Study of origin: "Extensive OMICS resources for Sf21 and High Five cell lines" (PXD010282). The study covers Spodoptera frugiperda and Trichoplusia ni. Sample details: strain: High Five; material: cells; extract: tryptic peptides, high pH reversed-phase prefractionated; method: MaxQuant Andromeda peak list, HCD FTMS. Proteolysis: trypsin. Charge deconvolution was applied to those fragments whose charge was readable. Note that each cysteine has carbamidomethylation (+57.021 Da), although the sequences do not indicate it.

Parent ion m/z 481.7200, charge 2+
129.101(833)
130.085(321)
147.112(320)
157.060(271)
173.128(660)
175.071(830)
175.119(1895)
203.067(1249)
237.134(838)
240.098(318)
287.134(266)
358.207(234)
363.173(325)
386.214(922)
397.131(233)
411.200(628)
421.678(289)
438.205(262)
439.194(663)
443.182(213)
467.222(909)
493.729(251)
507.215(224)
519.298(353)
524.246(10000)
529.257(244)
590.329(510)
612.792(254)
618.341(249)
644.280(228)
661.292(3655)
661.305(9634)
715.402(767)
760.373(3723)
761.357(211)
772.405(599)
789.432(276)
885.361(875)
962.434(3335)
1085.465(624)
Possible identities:
#1 SDVHGYER (prob. 99%)
Mods: none
Calculated monoisotopic mass: 961.4254 Da
Share of listed intensity explained: 72%
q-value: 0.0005
Observed mass: 961.425 Da
Matched peaks: {"524.246": "y4", "661.305": "y5", "760.373": "y6", "962.434": "prec", "175.119": "y1", "203.067": "b2", "467.222": "y3", "237.134": "int VH", "175.071": "a2", "439.194": "b4", "411.200": "a4", "287.134": "y2-NH3", "438.205": "y7 2+", "644.280": "y5-NH3", "507.215": "y4-NH3"}